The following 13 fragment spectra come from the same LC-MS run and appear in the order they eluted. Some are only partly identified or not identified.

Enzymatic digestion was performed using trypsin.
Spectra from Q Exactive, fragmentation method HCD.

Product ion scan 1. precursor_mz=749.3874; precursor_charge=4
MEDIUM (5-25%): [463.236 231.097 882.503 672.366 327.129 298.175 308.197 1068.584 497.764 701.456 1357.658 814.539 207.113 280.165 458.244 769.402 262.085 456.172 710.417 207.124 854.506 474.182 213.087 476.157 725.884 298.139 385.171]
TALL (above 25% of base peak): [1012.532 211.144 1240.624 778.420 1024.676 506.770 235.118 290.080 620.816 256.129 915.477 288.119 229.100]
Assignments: 778.420 y(7) | 915.477 y(8) +H | 458.244 y(8) 2+ | 1012.532 y(9) +P | 506.770 y(9) 2+ | 1240.624 y(11) +PM | 620.816 y(11) 2+ | 725.884 y(13) 2+ +PL | 769.402 y(14) 2+ +S | 672.366 b(6) | 882.503 b(8) +PI | 1068.584 b(9) +W | 1357.658 b(11) +C(cam)E | 497.764 y(9)-H2O 2+ | 256.129 b(3)-H2O | 385.171 b(4)-H2O | 854.506 a(8) | 207.124 internal PH-CO | 211.144 internal PI | 213.087 internal TE-H2O | 229.100 internal PM | 231.097 internal TE | 235.118 internal PH | 262.085 internal C(cam)E-CO | 280.165 internal SPL-H2O | 290.080 internal C(cam)E | 298.175 internal SPL | 308.197 internal PLP | 476.157 internal WC(cam)E
Sequence: ATTEIRPIWC(cam)EVSPLPMPHGSAIFQR picked at isotope +1, 90%
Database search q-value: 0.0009

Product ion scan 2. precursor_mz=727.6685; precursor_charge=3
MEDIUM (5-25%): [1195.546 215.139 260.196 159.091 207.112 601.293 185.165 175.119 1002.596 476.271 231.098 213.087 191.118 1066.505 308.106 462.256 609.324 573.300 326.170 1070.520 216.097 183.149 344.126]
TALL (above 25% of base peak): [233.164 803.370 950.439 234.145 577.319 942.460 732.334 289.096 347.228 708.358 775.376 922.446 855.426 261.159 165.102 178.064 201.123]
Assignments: 234.145 y(2) +SK | 347.228 y(3) +L | 476.271 y(4) +E | 577.319 y(5) +T | 708.358 y(6) +M | 855.426 y(7) +F | 942.460 y(8) +S | 1070.520 y(9) +Q | 601.293 b(5) | 732.334 b(6) +M | 803.370 b(7) +A | 950.439 b(8) +F | 573.300 a(5) | 775.376 a(7) | 922.446 a(8) | 201.123 internal LS | 213.087 internal TE-H2O | 216.097 internal QS | 231.098 internal TE | 289.096 internal C(cam)Q | 308.106 internal FC(cam)
Sequence: SDREIMAFC(cam)QSFMTELSK picked at isotope +1, 99%
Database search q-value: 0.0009

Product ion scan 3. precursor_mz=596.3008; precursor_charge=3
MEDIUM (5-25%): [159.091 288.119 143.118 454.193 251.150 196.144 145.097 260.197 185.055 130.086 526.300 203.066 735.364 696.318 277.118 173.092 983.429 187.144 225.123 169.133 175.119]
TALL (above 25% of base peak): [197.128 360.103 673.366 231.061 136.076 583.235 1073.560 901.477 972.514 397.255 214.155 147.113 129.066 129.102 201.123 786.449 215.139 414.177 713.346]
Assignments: 147.113 y(1) +K | 713.346 y(7) | 1073.560 b(10) | 129.102 y(1)-H2O | 130.086 y(1)-NH3 | 696.318 y(7)-NH3 | 735.364 y(14)-NH3 2+ | 143.118 a(2) | 136.076 imm(Y)
Sequence: GLEELGFEVVSTGGTYK picked at isotope +1, 35%; alternatively TLWSGKIDLGDFGSYK, 30%
The evidence is split between these peptides.

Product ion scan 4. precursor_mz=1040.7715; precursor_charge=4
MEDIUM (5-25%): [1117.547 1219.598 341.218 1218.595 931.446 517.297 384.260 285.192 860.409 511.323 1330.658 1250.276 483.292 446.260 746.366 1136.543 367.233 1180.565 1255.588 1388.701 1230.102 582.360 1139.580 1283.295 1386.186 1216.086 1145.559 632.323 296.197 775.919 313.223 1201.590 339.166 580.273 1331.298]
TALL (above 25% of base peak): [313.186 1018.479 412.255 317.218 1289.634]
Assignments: 317.218 y(3) +IGK | 446.260 y(4) +E | 517.297 y(5) +A | 632.323 y(6) +D | 746.366 y(7) +N | 860.409 y(8) +N | 931.446 y(9) +A | 1018.479 y(10) +S | 1117.547 y(11) +V | 1218.595 y(12) +T | 1289.634 y(13) +A | 1388.701 y(14) +V | 313.186 b(4) | 412.255 b(5) +V | 511.323 b(6) +V | 582.360 b(7) +A | 775.919 b(15) 2+ | 1136.543 b(21) 2+ | 285.192 a(4) | 384.260 a(5) | 341.218 internal VAAV | 1219.598 y(12) isotope
Sequence: AVAAVVAFIKDHAEQVDDNYDKIEQVATVSANNDAEIGK picked at isotope +2, 35%; alternatively AVAAVVAFIKDHAEQVDDN(deam)YDKIEQVATVSANNDAEIGK picked at isotope +1, 35%; alternatively AVAAVVAFIKDHAEQVDDNYDKIEQ(deam)VATVSANNDAEIGK picked at isotope +1, 20%
The 1 Da shift has two readings: isotope or deamidation.

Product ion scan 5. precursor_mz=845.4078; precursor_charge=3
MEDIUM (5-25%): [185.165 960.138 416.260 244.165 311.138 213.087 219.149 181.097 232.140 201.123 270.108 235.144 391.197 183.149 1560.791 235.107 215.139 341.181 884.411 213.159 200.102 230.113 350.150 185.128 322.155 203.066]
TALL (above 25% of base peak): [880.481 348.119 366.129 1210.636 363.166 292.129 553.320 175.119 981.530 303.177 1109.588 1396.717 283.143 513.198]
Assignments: 175.119 y(1) +R | 232.140 y(2) +G | 303.177 y(3) +A | 416.260 y(4) +I | 553.320 y(5) +H | 880.481 y(8) +PMV | 981.530 y(9) +T | 1109.588 y(10) +Q | 1210.636 y(11) +T | 1396.717 y(12) +W | 203.066 b(2) +DS | 366.129 b(3) +Y | 513.198 b(4) +F | 348.119 b(3)-H2O | 185.128 internal IA | 200.102 internal QA | 230.113 internal TQ | 235.107 internal AY | 283.143 internal YF-CO | 292.129 internal YQ | 311.138 internal YF | 322.155 internal YW-CO | 350.150 internal YW | 363.166 internal YQA | 391.197 internal VYQ
Sequence: DSYFVYQAYWTQTPMVHIAGR picked at isotope +1, 98%
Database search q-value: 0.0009

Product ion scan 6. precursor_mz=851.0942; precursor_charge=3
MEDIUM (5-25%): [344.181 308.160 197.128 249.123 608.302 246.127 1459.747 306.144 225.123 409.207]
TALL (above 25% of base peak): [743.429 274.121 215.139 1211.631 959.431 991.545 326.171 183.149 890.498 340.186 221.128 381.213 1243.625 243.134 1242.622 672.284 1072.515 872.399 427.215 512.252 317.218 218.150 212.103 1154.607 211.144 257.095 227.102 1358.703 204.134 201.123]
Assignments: 218.150 y(2) +AK | 381.213 y(3) +Y | 512.252 y(4) +M | 672.284 y(5) +C(cam) | 872.399 y(7) +SL | 959.431 y(8) +S | 1072.515 y(9) +I | 1242.622 y(11) +GL | 274.121 b(2) +LC(cam) | 201.123 y(2)-NH3 | 246.127 a(2) | 340.186 internal PIE | 427.215 internal PIES | 608.302 internal PEGPNI | 1243.625 y(11) isotope
Sequence: LC(cam)PIESPEGPNIGLISSLC(cam)MYAK picked at isotope +2, 85%
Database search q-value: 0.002

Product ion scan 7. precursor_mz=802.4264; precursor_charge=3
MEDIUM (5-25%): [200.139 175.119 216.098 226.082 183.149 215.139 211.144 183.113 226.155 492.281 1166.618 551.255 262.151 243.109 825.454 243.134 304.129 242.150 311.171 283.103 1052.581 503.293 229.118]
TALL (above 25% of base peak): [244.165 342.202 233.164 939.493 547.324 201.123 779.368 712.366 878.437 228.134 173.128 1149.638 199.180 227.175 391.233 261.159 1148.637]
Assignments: 244.165 y(2) +PK | 391.233 y(3) +F | 492.281 y(4) +T | 712.366 y(6) +GY | 825.454 y(7) +L | 939.493 y(8) +N | 1052.581 y(9) +I | 1166.618 y(10) +N | 261.159 b(2) +FL | 226.155 y(2)-H2O | 779.368 b(7)-H2O | 233.164 a(2)
Sequence: FLTNASYLSLQNINLGYTFPK picked at isotope +1, 90%
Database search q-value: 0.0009

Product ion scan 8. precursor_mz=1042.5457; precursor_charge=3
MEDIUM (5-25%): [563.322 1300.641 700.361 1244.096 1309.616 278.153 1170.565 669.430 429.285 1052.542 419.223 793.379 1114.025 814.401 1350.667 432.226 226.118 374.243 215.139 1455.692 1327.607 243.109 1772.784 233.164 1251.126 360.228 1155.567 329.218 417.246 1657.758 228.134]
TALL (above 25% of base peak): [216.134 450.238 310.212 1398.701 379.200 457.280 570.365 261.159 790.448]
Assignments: 278.153 y(2) +MK | 379.200 y(3) +T | 450.238 y(4) +A | 563.322 y(5) +I | 790.448 y(7) +NL | 1052.542 y(9) +FD | 1327.607 y(11) +C(cam)D | 1455.692 y(12) +K | 1657.758 y(14) +SD | 1772.784 y(15) +D | 1114.025 y(19) 2+ | 1170.565 y(20) 2+ +L | 1244.096 y(21) 2+ +F | 1300.641 y(22) 2+ +I | 1398.701 y(24) 2+ +PV | 329.218 b(3) +LSK | 432.226 y(4)-H2O | 216.134 internal SK | 228.134 internal NL | 233.164 internal IF-CO | 243.109 internal NQ | 261.159 internal IF | 310.212 internal PVI | 360.228 internal VIF | 374.243 internal IFL | 457.280 internal PVIF | 570.365 internal PVIFL | 669.430 internal PVIFLV
Sequence: LSKPVIFLVNQLDSDKC(cam)DFDNLIATMK picked at isotope +1, 99%
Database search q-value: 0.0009

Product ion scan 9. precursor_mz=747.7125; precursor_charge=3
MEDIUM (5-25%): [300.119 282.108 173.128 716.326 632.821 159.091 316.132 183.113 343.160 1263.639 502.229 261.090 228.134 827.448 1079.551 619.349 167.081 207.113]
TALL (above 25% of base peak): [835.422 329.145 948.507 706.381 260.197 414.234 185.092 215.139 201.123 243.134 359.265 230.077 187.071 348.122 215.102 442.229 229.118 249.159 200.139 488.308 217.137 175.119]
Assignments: 260.197 y(2) +LK | 359.265 y(3) +V | 488.308 y(4) +E | 619.349 y(5) +M | 706.381 y(6) +S | 835.422 y(7) +Q(deam) | 948.507 y(8) +I | 215.102 b(2) +VD | 329.145 b(3) +N | 442.229 b(4) +I | 716.326 b(6)-NH3 | 414.234 a(4) | 282.108 internal DPS-H2O | 300.119 internal DPS | 343.160 internal DNI | 348.122 internal Q(deam)SM
Sequence: VDNIQYLDPSM(ox)IQ(deam)SMEVLK picked at isotope +1, 90%

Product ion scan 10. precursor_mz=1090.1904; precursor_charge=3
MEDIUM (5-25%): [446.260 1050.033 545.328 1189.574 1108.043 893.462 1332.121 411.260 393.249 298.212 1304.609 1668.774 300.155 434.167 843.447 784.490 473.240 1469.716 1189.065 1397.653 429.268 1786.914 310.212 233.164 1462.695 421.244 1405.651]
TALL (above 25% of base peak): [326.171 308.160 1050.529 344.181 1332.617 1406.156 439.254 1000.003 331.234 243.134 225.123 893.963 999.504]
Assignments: 331.234 y(3) +LAK | 446.260 y(4) +D | 545.328 y(5) +V | 893.462 y(15) 2+ | 999.504 y(17) 2+ +PD | 1050.033 y(18) 2+ +T | 1189.065 y(20) 2+ +YD | 1332.617 y(23) 2+ +GN(deam)D | 1406.156 y(24) 2+ +F | 1462.695 y(25) 2+ +I | 243.134 b(2) +EL | 344.181 b(3) +T | 225.123 b(2)-H2O | 326.171 b(3)-H2O | 439.254 b(4)-H2O | 300.155 internal DLA | 893.963 y(15) 2+ isotope | 1000.003 y(17) 2+ isotope | 1050.529 y(18) 2+ isotope | 1189.574 y(20) 2+ isotope
Sequence: ELTIFGN(deam)DYDTPDGTC(cam)IRDYIYVVDLAK picked at isotope +1, 65%; alternatively ELTIFGNDYDTPDGTC(cam)IRDYIYVVDLAK picked at isotope +2, 25%
The 1 Da shift has two readings: isotope or deamidation.

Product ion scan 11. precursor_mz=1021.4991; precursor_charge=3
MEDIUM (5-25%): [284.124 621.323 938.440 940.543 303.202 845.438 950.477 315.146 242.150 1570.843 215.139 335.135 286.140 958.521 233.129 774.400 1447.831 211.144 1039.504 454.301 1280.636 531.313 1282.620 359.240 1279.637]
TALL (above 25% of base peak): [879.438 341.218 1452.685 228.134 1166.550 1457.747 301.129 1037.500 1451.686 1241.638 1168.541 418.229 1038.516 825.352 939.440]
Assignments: 359.240 y(3) +AIR | 879.438 y(7) | 950.477 y(8) +A | 1037.500 y(9) +S | 1166.550 y(10) +E | 1279.637 y(11) +I | 1451.686 y(13) +GD | 1241.638 y(23) 2+ | 301.129 b(2) +YH | 825.352 b(6) | 938.440 b(7) +I | 1168.541 b(9) +TE | 215.139 internal IT | 228.134 internal IGG | 286.140 internal IGD | 939.440 b(7) isotope | 1280.636 y(11) isotope | 1452.685 y(13) isotope
Sequence: YHYDFVITEIGGTIGDIESAPYMEAIR picked at isotope +2, 99%
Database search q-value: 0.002

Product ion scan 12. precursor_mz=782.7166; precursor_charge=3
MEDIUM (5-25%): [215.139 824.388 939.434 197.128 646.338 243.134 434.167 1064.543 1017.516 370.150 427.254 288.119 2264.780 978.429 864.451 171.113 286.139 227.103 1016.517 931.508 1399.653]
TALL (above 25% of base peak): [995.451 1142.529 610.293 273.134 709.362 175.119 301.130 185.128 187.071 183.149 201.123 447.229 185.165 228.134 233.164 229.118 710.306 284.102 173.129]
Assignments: 175.119 y(1) +R | 447.229 y(4) +NSA | 610.293 y(5) +Y | 709.362 y(6) +V | 824.388 y(7) +D | 995.451 y(9) +GN | 1142.529 y(10) +F | 1399.653 y(13) +TGV | 301.130 b(2) +NW | 978.429 y(9)-NH3 | 284.102 b(2)-NH3 | 370.150 b(3)-H2O | 273.134 a(2) | 173.129 internal SL-CO | 197.128 internal IT-H2O | 201.123 internal SL | 215.139 internal IT | 228.134 internal LN | 434.167 internal FGND
Sequence: NWSLNAFITGVFGNDVYNSAR picked at isotope +1, 85%; alternatively NWSLN(deam)AFITGVFGNDVYNSAR, 5%
The 1 Da shift has two readings: isotope or deamidation.
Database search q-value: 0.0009

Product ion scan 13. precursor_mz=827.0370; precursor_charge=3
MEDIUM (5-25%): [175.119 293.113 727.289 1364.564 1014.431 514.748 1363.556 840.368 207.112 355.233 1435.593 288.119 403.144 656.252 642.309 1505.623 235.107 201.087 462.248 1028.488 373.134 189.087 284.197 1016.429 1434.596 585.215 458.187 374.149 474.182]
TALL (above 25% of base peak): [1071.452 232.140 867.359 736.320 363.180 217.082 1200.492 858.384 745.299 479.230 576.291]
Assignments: 175.119 y(1) +R | 232.140 y(2) +G | 363.180 y(3) +M | 462.248 y(4) +V | 576.291 y(5) +N | 736.320 y(6) +C(cam) | 217.082 b(2) +TD | 288.119 b(3) +A | 403.144 b(4) +D | 474.182 b(5) +A | 745.299 b(8) +EAA | 858.384 b(9) +L | 1028.488 b(11) +VA | 585.215 b(6)-H2O | 656.252 b(7)-H2O | 727.289 b(8)-H2O | 840.368 b(9)-H2O | 189.087 a(2) | 201.087 internal AE | 207.112 internal AY-CO | 235.107 internal AY | 284.197 internal ALV | 293.113 internal YE | 355.233 internal AALV | 373.134 internal DADA | 374.149 internal C(cam)NV
Sequence: TDADAEAALVAAYEGFM(ox)C(cam)NVMGR picked at isotope +1, 99%
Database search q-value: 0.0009